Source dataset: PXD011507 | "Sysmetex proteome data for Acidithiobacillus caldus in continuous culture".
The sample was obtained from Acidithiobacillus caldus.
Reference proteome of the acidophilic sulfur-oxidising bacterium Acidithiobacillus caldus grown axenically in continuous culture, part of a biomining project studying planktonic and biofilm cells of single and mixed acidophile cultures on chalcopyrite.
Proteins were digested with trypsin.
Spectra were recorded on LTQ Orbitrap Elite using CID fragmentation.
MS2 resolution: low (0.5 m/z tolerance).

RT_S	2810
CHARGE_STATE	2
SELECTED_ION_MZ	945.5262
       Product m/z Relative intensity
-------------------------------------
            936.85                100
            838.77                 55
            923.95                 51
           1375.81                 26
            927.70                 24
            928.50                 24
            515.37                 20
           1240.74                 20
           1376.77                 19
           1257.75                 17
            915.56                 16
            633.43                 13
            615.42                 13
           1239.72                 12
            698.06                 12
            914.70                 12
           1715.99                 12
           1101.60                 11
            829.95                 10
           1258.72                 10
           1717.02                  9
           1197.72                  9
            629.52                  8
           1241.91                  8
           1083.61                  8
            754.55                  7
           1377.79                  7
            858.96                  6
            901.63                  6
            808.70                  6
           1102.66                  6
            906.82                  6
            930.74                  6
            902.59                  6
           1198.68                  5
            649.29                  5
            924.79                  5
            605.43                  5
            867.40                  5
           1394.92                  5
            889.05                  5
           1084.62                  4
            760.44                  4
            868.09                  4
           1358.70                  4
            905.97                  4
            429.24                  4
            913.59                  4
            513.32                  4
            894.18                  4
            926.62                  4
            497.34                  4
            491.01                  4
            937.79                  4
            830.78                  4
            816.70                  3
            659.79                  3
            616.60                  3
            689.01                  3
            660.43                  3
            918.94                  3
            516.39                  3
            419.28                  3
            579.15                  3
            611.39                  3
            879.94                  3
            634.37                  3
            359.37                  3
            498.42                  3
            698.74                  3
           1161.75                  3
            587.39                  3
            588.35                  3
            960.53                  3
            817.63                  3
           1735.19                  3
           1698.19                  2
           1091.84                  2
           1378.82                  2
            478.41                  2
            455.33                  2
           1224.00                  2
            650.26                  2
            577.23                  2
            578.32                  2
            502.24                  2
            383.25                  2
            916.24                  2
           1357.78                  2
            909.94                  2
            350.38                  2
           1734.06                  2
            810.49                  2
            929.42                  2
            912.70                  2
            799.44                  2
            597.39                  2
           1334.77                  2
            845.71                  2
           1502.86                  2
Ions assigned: 383.25 -> b4; 478.41 -> b5-H2O; 497.34 -> y4-H2O; 515.37 -> y4; 516.39 -> y4 iso1; 605.43 -> a6; 615.42 -> b6-H2O; 616.60 -> b6-H2O iso1; 629.52 -> y12++; 633.43 -> b6; 634.37 -> b6 iso1; 698.06 -> y13++; 754.55 -> y14++; 838.77 -> y16++; 889.05 -> y17++; 913.59 -> y9-NH3; 936.85 -> parent-H2O++; 960.53 -> b9; 1102.66 -> b11; 1239.72 -> y12-H2O; 1240.74 -> y12-NH3; 1241.91 -> y12-NH3 iso1; 1257.75 -> y12; 1258.72 -> y12 iso1; 1357.78 -> b14-H2O; 1375.81 -> b14; 1394.92 -> y13; 1715.99 -> b17; 1717.02 -> b17 iso1
Interpretation: LTPALHPMVAATGDALRR, confident, 99%
Elemental formula: C82H140N26O23S
Calculated mass: 1889.0305 Da
Precursor mass error: +3.9 ppm
Share of listed intensity explained: 50%
Cleavages seen: 9 of 17
Observed mass: 1889.038 Da